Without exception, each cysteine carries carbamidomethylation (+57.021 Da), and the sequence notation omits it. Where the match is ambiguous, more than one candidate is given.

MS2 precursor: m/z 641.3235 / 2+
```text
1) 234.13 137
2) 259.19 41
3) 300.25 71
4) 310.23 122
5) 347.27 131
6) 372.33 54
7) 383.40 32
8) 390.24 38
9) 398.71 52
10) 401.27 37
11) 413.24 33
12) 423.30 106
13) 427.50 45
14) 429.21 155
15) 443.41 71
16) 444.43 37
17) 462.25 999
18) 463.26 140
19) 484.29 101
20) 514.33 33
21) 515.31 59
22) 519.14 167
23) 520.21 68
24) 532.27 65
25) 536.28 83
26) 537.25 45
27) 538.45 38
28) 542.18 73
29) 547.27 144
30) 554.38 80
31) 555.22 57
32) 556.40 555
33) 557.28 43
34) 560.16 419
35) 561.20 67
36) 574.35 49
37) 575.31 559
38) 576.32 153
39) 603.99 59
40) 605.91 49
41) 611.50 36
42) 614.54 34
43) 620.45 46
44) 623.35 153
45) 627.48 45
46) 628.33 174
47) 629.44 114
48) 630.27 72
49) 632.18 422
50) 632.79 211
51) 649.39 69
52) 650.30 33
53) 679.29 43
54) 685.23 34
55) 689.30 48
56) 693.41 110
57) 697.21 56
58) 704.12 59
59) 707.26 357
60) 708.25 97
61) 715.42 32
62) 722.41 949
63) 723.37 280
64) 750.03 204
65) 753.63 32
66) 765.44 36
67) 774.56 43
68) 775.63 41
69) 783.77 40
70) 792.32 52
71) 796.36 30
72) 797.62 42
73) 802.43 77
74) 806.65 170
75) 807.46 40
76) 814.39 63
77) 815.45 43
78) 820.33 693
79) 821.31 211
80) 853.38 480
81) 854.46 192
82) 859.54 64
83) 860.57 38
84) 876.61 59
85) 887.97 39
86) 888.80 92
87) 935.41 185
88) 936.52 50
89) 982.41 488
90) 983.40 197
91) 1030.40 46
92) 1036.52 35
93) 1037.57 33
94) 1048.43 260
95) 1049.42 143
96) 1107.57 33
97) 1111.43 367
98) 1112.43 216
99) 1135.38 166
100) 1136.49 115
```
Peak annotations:
234.13,y2 +SK
347.27,y3 +L
462.25,y4 +D
575.31,y5 +L
722.41,y6 +F
853.38,y7 +M
982.41,y8 +E
1111.43,y9 +E
556.40,y9++
429.21,b4
560.16,b5 +M
707.26,b6 +F
820.33,b7 +L
935.41,b8 +D
1048.43,b9 +L
1135.38,b10 +S
542.18,b5-H2O
689.30,b6-H2O
1030.40,b9-H2O
679.29,a6
792.32,a7
632.18,prec-H2O++
463.26,y4 M+1
561.20,b5 M+1
576.32,y5 M+1
708.25,b6 M+1
723.37,y6 M+1
821.31,b7 M+1
854.46,y7 M+1
936.52,b8 M+1
983.40,y8 M+1
1049.42,b9 M+1
1112.43,y9 M+1
1136.49,b10 M+1
Candidates:
- GIEEMFLDLSK | 0.99
PTMs: none
Elemental formula: C57H92N12O19S
Precursor error: +0.2 ppm
Cleavages seen: 9 of 10
Protein: Ras-related protein Rab-21 (CGI_10008385, K1PDE3)
Position in protein: 159-169
Precursor neutral mass: 1280.632 Da
Stretches of unproven order: G1-I2

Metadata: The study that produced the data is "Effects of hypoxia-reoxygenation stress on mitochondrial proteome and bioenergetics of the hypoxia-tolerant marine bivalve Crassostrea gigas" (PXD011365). Species sampled: Magallana gigas. Sample details: material: gill mitochondria; extract: phosphoprotein-enriched mitochondrial proteins. For digestion, trypsin was used. Expect fragment mass errors of up to 0.5 m/z.